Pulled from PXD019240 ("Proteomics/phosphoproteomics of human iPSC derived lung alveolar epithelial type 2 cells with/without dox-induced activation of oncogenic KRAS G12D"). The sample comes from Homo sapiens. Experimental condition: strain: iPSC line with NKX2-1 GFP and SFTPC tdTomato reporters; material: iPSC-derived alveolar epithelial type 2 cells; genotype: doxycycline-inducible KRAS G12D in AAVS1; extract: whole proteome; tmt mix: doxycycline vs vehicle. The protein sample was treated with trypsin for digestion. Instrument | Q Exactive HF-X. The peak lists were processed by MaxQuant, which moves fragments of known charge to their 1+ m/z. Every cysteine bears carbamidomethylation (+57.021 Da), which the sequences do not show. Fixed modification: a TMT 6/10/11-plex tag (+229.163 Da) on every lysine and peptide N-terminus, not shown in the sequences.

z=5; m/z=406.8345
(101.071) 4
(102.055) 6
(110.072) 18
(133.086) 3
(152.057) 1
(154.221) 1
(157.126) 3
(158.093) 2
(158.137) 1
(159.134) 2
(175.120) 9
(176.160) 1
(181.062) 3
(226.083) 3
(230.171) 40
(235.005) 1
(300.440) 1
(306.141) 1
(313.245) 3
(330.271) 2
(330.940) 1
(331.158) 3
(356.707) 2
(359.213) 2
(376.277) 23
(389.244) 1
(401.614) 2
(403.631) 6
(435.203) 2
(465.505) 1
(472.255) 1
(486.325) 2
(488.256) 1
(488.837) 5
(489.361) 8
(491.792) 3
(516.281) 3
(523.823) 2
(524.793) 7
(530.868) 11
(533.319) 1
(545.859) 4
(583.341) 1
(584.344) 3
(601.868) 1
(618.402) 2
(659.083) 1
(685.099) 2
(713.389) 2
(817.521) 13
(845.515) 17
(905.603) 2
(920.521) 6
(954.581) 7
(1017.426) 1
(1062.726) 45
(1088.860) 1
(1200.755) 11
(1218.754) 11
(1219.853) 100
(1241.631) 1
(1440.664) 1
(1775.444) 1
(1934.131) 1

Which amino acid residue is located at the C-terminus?
Arginine (R)

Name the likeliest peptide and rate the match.
1) EEKHQKQMER (very strong)

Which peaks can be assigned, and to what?
y1 +R 175.120; y3 +ME 435.203; y5 +KQ 920.521; y6^2 +Q 524.793; b1 +E 359.213; b2 +E 488.256; b3 +K 845.515; b4^2 +H 491.792; y1-17 158.093; y6-17^2 516.281; a3 817.521; Q immonium 101.071; E immonium 102.055; H immonium 110.072; cleaved tag 230.171

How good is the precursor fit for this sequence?
The expected m/z is 406.8342, making the error +0.7 ppm.

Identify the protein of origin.
Moesin (MSN, P26038), residues 311 to 320.

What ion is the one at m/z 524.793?
m/z 524.793 is y6^2: the last 6 residues (QKQMER), charge 2+.

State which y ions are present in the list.
y1, y3, y5 and y6.